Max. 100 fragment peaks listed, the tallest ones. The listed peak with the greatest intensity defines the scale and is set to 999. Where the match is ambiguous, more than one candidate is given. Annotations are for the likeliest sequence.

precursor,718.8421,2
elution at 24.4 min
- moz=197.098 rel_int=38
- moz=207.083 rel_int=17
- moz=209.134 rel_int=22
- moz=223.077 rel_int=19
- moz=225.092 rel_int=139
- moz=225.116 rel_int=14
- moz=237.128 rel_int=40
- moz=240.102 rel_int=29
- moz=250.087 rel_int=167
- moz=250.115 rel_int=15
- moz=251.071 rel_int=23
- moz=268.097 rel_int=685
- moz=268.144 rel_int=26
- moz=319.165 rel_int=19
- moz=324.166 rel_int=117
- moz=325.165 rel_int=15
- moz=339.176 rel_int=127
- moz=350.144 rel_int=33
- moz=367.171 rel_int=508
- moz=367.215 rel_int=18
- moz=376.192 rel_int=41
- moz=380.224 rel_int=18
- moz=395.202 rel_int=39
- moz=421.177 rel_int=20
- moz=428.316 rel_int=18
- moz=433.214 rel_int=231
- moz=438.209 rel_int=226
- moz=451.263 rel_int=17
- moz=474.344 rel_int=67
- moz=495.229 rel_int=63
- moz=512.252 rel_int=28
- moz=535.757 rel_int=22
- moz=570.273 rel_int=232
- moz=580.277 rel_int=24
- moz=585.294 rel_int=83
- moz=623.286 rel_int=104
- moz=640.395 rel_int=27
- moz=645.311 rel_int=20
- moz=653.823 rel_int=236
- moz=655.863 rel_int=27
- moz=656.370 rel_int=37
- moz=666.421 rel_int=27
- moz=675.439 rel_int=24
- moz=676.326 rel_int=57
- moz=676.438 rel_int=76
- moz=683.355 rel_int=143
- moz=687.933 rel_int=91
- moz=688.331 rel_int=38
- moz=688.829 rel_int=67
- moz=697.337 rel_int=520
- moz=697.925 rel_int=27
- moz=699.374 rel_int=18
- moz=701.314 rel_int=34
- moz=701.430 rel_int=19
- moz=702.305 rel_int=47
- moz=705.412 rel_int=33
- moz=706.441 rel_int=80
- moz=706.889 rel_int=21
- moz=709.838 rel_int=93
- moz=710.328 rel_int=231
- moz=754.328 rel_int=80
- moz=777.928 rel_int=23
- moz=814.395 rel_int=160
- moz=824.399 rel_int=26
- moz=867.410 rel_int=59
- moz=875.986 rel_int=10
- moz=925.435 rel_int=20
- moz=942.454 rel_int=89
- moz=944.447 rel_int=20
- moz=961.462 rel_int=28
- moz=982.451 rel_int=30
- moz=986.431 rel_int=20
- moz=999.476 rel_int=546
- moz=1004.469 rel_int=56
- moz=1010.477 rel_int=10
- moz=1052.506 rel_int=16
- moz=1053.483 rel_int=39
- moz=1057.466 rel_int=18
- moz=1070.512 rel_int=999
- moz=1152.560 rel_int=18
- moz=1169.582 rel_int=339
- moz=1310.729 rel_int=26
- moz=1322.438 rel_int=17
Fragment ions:
ion	m/z
y4	376.192
y5 +G	433.214
y6 +H	570.273
y7 +L	683.355
y8 +M	814.395
y9 +Q	942.454
y10 +G	999.476
y11 +A	1070.512
y11^2	535.757
y12 +V	1169.582
y12^2	585.294
y13^2 +H	653.823
b3 +[+43.0058]-SHV	367.171
b4 +A	438.209
b5 +G	495.229
b6 +Q	623.286
b7 +M	754.328
b8 +L	867.410
b9 +H	1004.469
y9-NH3	925.435
y10-NH3	982.451
y11-H2O	1052.506
y11-NH3	1053.483
y12-NH3	1152.560
y13-NH3^2	645.311
a3	339.176
p-H2O^2	709.838
p-NH3^2	710.328
Peptide candidates: {"[+43.0058]-SHVAGQMLHGGGSR": 0.99}
Modifications: carbamylation on the N-terminus; Molecular formula: C57H93N23O19S; Bonds covered: 10 of 13; Observed mass: 1435.670 Da; Order not fixed by the main ion series: G11-R14

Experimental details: Source species: Homo sapiens. Sample conditions: strain: BT-474; material: cultured breast cancer cells; extract: full proteome, hydrophilic strong anion exchange fractionation; fraction: 2. The protein sample was treated with trypsin for digestion. Fragmentation used: HCD.